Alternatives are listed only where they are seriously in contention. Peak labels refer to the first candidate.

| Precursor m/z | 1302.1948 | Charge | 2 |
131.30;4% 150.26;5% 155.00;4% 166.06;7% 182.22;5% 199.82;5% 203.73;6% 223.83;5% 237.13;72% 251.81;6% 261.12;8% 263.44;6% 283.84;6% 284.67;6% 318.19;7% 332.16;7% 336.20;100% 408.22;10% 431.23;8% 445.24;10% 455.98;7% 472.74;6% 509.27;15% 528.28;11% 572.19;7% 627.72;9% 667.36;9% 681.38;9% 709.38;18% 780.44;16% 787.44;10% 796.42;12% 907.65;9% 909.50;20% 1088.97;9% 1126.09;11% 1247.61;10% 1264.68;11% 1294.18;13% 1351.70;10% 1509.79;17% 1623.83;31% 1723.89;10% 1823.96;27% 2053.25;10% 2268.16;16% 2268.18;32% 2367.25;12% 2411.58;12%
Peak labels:
408.22: y3 +FNK
509.27: y4 +T
709.38: y6 +SL
796.42: y7 +S
909.50: y8 +L
1264.68: y11 +QNI
1509.79: y14 +GTS
1623.83: y15 +N
1823.96: y17 +TV
2268.18: y21
2367.25: y22 +V
237.13: b2 +VH
336.20: b3 +V
667.36: b6 +PYA
780.44: b7 +I
1126.09: y21-17(2+)
318.19: b3-18
261.12: int PY
332.16: int PYA
431.23: int VPYA
445.24: int PYAI
Peptide: VHVPYAITVNGTSQNILSSLTFNK, 99%
Modifications: none
Calculated mass: 2602.3755 Da
Error: -0.2 ppm
Share of listed intensity explained: 67%
Bond coverage: 12 of 23
Neutral mass: 2602.375 Da
Order not shown by the fragments: V1-H2, P4-A6, T8-V9, G11-S13, Q14-I16, S19-L20, F22-K24

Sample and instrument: Sampled organism(s): Staphylococcus aureus. Sample details: extract: insoluble protein fraction, trypsin digest. Proteins were digested with trypsin. Tandem mass spectra were obtained on Q Exactive.